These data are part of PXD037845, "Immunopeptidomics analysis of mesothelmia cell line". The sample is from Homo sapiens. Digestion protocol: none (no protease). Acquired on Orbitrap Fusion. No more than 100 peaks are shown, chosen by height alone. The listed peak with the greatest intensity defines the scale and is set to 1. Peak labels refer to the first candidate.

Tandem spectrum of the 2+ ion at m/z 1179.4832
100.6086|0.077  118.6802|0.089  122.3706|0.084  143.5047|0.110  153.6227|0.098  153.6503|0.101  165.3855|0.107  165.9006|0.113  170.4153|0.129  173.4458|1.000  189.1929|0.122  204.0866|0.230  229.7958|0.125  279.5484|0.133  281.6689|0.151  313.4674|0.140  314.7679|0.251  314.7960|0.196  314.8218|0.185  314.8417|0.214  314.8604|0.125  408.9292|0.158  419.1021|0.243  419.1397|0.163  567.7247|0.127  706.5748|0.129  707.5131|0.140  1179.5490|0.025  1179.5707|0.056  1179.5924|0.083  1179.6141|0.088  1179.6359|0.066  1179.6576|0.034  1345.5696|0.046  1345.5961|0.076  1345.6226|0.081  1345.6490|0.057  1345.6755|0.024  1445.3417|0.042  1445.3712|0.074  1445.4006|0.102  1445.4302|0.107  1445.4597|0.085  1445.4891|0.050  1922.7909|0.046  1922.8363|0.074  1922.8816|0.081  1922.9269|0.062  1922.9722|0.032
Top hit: not identified